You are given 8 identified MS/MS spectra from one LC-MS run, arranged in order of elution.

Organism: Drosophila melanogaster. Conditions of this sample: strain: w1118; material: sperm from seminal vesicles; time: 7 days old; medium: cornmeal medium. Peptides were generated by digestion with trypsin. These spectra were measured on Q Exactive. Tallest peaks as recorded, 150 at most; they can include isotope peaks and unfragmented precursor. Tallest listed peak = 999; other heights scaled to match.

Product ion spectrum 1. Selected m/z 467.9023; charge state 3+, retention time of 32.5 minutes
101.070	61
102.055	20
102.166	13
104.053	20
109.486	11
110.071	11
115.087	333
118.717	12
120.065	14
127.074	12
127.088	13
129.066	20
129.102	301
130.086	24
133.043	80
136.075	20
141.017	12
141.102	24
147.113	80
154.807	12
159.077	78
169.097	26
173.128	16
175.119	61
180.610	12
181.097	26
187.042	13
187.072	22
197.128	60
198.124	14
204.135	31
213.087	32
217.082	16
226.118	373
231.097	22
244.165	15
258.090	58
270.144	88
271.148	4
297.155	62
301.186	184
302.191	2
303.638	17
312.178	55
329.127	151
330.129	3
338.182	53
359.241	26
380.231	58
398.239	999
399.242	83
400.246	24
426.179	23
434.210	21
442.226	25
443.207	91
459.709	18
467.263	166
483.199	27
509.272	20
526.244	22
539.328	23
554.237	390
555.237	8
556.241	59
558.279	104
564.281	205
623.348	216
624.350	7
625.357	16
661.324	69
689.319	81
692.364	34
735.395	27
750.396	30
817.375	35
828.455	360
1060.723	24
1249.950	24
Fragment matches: imm. Q at 101.070 | y1-H2O at 129.102 | y1-NH3 at 130.086 | imm. C(cam) at 133.043 | a2 at 141.102 | y1 at 147.113 | b2 at 169.097 | y2 at 204.135 | y3 at 301.186 | y3 iso1 at 302.191 | y6^2 at 312.178 | b3 at 329.127 | b3 iso1 at 330.129 | y4-H2O at 380.231 | y4 at 398.239 | y4 iso1 at 399.242 | y4 iso2 at 400.246 | b4 at 426.179 | internal PC[+57.0215]PQ at 483.199 | y5-NH3 at 509.272 | a5 at 526.244 | b5 at 554.237 | b5 iso1 at 555.237 | y6 at 623.348 | y6 iso1 at 624.350
Top candidate: APC[+57.0215]PQPQPQPPGK
Assignment confidence: 99%
Also possible: none
Formula: C61H96N18O18S; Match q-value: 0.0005

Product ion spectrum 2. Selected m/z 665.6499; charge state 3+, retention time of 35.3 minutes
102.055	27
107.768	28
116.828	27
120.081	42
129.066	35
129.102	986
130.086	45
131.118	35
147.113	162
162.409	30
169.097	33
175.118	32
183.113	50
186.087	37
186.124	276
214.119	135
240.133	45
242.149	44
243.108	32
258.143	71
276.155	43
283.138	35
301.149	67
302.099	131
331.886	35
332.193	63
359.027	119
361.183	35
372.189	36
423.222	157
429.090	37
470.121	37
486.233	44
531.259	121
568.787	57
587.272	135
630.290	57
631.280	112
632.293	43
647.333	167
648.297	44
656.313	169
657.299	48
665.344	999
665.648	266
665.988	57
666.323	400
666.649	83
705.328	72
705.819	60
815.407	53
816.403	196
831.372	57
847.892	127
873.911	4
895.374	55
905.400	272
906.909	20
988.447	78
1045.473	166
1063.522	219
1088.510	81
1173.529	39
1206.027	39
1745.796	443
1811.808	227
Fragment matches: imm. E at 102.055 | y1-H2O at 129.102 | y1-NH3 at 130.086 | y1 at 147.113 | b2-NH3 at 169.097 | b2 at 186.124 | y2-NH3 at 258.143 | b3-H2O at 283.138 | b3 at 301.149 | internal DAD at 302.099 | y3 at 332.193 | b4 at 372.189 | y10^2 at 568.787 | precursor^3 at 665.648 | precursor^3 iso1 at 665.988 | y13^2 at 705.328 | y16^2 at 847.892 | y8 at 895.374 | y17^2 at 905.400
Top candidate: GKDADVSGELKEM[+15.9949]SAEGQK
Assignment confidence: 90%
Also possible: none
Formula: C80H135N23O34S; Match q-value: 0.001

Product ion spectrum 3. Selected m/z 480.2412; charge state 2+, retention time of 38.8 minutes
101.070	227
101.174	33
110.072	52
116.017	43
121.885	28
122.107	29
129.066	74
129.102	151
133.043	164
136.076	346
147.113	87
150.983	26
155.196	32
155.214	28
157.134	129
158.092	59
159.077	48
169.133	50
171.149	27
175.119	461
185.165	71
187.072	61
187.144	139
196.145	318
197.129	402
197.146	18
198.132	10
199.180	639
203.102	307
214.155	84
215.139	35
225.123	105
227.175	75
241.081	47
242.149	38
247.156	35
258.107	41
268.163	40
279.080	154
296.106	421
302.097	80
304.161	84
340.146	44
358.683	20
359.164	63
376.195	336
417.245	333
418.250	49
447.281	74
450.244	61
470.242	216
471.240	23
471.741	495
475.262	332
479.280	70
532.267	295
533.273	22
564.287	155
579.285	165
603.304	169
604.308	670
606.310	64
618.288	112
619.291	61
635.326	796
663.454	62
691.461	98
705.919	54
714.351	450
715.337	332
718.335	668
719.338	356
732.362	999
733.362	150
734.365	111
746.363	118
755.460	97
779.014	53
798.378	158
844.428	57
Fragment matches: a1 at 101.070 | y1-NH3 at 158.092 | y1 at 175.119 | a2 at 214.155 | b2-NH3 at 225.123 | b2 at 242.149 | internal DAD at 302.097 | y2 at 304.161 | b3-NH3 at 340.146 | y3 at 417.245 | y3 iso1 at 418.250 | y4 at 532.267 | y4 iso1 at 533.273 | y5 at 603.304 | y6 at 718.335 | y6 iso1 at 719.338
Top candidate: QIDADIER
Assignment confidence: 99%
Also possible: none
Formula: C39H66N12O16; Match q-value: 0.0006
Another precursor seems to contribute: LLQEVSNR (2+, m/z 479.77): b2 at 227.175 | y3 at 376.195 | y4 at 475.262 | y5 at 604.308 | y6 at 732.362

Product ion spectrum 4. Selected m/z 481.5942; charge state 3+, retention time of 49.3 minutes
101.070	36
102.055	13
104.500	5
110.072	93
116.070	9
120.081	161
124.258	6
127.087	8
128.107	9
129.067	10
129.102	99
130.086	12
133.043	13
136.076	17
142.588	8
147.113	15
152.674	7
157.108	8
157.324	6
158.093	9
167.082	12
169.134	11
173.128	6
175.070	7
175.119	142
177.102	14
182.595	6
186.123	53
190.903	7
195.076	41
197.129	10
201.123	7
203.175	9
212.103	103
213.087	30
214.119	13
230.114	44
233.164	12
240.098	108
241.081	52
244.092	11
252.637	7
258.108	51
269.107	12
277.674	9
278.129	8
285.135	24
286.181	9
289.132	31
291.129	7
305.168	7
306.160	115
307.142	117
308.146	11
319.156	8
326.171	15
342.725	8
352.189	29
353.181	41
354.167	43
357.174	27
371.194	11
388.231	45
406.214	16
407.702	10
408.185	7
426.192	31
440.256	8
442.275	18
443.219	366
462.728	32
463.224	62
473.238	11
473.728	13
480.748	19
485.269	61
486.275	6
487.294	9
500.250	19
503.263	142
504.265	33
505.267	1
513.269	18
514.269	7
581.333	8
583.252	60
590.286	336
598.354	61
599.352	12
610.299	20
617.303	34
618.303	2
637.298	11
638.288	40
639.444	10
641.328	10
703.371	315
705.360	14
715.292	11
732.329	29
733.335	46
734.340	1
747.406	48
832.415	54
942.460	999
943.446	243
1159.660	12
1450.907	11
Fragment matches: imm. Q at 101.070 | y1-H2O at 129.102 | y1-NH3 at 130.086 | imm. C(cam) at 133.043 | y1 at 147.113 | y2-H2O at 289.132 | y2 at 307.142 | y2 iso1 at 308.146 | y3 at 406.214 | b4 at 485.269 | b4 iso1 at 486.275 | y4 at 503.263 | y4 iso1 at 504.265 | y4 iso2 at 505.267 | b5-NH3 at 581.333 | b5 at 598.354 | b5 iso1 at 599.352 | y5 at 617.303 | y5 iso1 at 618.303 | y6 at 732.329
Top candidate: IKQDLIDNPVC[+57.0215]K
Assignment confidence: 90%
Also possible: none
Formula: C62H107N17O20S; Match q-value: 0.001; Protein match: Dynein heavy chain at 62B (Dhc62B, Q7KVA7)
Another precursor seems to contribute: QELFHMR (2+, m/z 480.74): y1 at 175.119 | b2 at 258.108 | y2 at 306.160 | b3 at 371.194 | y3 at 443.219 | y4 at 590.286 | y5 at 703.371 | y6 at 832.415

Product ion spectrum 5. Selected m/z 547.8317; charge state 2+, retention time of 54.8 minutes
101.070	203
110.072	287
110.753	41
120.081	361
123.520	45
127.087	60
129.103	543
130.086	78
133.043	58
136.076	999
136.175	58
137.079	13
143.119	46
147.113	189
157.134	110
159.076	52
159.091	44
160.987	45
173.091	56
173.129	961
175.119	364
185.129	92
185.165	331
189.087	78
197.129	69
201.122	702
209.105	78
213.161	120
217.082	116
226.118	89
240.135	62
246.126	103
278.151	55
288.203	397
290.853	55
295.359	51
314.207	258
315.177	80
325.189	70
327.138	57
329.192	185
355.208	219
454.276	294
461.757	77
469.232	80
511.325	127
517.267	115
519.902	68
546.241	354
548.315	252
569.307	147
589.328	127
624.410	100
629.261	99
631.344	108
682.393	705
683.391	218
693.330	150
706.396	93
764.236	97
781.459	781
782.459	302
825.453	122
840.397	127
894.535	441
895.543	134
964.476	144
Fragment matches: imm. H at 110.072 | y1-H2O at 129.103 | y1-NH3 at 130.086 | y1 at 147.113 | a2 at 173.129 | internal IV-CO at 185.165 | b2 at 201.122 | internal HA at 209.105 | internal IV at 213.161 | b3 at 314.207 | y3 at 355.208 | y4 at 454.276 | y5 at 569.307 | y6 at 682.393 | y6 iso1 at 683.391 | y7 at 781.459 | y7 iso1 at 782.459 | y8 at 894.535 | y8 iso1 at 895.543
Top candidate: SLIVIDVHAK
Assignment confidence: 99%
Also possible: none
Formula: C50H87N13O14; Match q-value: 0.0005; Protein match: Dynein heavy chain at 62B (Dhc62B, Q7KVA7)

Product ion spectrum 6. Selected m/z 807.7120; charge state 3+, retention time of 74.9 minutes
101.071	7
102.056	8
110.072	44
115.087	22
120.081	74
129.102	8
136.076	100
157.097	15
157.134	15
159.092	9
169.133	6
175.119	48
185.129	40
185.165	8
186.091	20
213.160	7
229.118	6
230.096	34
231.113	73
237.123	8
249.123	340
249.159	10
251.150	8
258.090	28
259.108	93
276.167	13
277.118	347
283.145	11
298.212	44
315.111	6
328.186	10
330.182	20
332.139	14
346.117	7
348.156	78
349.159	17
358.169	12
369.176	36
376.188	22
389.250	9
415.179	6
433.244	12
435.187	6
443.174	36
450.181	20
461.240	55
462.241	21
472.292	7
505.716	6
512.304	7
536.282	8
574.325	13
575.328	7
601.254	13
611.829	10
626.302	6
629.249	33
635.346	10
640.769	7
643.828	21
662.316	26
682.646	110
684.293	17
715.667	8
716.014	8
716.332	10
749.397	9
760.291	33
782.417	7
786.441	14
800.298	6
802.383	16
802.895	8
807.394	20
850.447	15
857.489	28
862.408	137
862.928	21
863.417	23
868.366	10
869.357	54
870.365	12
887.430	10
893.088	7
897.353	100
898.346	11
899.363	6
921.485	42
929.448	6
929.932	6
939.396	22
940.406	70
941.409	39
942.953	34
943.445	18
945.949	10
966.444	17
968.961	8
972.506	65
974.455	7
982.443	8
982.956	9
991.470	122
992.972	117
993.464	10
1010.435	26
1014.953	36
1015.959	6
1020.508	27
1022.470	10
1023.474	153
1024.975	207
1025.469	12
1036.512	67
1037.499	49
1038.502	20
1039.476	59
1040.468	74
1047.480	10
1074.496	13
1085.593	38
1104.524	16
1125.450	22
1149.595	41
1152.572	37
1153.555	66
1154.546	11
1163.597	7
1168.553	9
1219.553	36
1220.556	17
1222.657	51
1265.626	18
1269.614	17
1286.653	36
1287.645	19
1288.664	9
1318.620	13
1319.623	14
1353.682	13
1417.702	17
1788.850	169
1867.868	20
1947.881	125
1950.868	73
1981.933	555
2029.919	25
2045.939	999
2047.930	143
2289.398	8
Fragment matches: imm. Q at 101.071 | a1 at 102.056 | imm. H at 110.072 | imm. F at 120.081 | imm. W at 159.092 | y1 at 175.119 | internal ID at 229.118 | internal PC[+57.0215]-CO at 230.096 | a2 at 249.123 | internal HI at 251.150 | internal PC[+57.0215] at 258.090 | b2-H2O at 259.108 | y2 at 276.167 | b2 at 277.118 | internal PC[+57.0215]G at 315.111 | internal C[+57.0215]GQ at 346.117 | b3 at 376.188 | y3 at 389.250 | internal PC[+57.0215]GQ at 443.174 | y4-CH4SO at 472.292 | y4 at 536.282 | y11-CH4SO^2 at 611.829 | internal PC[+57.0215]GQW at 629.249 | y11^2 at 643.828 | y17^3 at 682.646 | y6 at 749.397 | internal PC[+57.0215]GQWM at 760.291 | y7 at 850.447 | y8-CH4SO at 857.489 | y8 at 921.485 | y9-CH4SO at 972.506 | y17-CH4SO^2 at 991.470 | y17-NH3^2 at 1014.953 | y17^2 at 1023.474 | y9 at 1036.512 | y10-CH4SO at 1085.593 | y10 at 1149.595 | y11-CH4SO at 1222.657 | y11 at 1286.653 | y12 at 1417.702 | y15 at 1788.850 | y17-CH4SO at 1981.933 | y17 at 2045.939
Top candidate: EFVPC[+57.0215]GQWMHIDATNVM[+15.9949]ITR
Assignment confidence: 99%
Also possible: none
Formula: C105H161N29O31S3; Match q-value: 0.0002; Protein match: Cytosol aminopeptidase (S-Lap2, Q9VSM7)
Another precursor seems to contribute: SPYIIVAFQEC[+57.0215]ER (2+, m/z 806.39): b3 at 348.156 | b4 at 461.240 | b5 at 574.325 | y6 at 868.366 | y7 at 939.396

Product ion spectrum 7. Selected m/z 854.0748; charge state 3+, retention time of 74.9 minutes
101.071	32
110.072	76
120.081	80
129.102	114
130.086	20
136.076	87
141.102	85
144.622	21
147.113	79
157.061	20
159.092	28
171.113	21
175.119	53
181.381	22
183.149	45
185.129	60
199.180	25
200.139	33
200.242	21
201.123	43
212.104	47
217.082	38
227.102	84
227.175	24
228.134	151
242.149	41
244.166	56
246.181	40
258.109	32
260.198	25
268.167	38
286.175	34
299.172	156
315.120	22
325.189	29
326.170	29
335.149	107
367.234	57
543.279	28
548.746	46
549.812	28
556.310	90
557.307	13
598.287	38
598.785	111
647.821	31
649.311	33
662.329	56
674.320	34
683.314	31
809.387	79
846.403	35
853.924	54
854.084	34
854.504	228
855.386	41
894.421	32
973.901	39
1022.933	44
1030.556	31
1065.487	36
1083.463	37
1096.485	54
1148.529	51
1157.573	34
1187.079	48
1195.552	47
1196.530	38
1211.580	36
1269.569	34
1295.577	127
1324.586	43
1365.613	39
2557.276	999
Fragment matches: a2 at 101.071 | imm. Y at 136.076 | y1 at 175.119 | y3-NH3^2 at 217.082 | b3 at 258.109 | y2 at 335.149 | b10^2 at 548.746 | b11^2 at 598.287 | b12^2 at 647.821 | b13-H2O^2 at 674.320 | y18-NH3^2 at 1065.487 | b10 at 1096.485 | b11 at 1195.552
Top candidate: AGERPEETPEVVALQNYINDC[+57.0215]R
Assignment confidence: 90%
Also possible: none
Formula: C107H170N32O39S; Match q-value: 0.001; Protein match: Dynein, axonemal, heavy chain 3, isoform D (Dnah3, Q9VZ77)

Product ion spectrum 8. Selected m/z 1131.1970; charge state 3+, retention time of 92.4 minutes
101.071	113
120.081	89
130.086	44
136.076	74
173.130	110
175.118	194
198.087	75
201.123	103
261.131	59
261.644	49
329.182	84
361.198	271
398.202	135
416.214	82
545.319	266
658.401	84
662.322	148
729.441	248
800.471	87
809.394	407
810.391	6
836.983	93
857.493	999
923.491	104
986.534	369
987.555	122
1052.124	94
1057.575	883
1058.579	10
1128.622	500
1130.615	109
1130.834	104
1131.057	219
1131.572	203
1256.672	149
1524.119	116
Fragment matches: imm. Q at 101.071 | imm. Y at 136.076 | a2 at 173.130 | y1 at 175.118 | b2 at 201.123 | b3 at 329.182 | y2 at 361.198 | b4-H2O at 398.202 | b4 at 416.214 | y4 at 545.319 | y5 at 658.401 | y6 at 729.441 | y7 at 800.471 | y8 at 857.493 | y9 at 986.534 | y10 at 1057.575 | y10 iso1 at 1058.579 | y11 at 1128.622 | y12 at 1256.672
Top candidate: SLQSIGC[+57.0215]SEVHVDNMDYAEQAAEGAALAIWR
Assignment confidence: 90%
Also possible: none
Formula: C144H223N41O50S2; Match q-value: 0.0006; Protein match: Cytosol aminopeptidase (S-Lap3, Q961W5)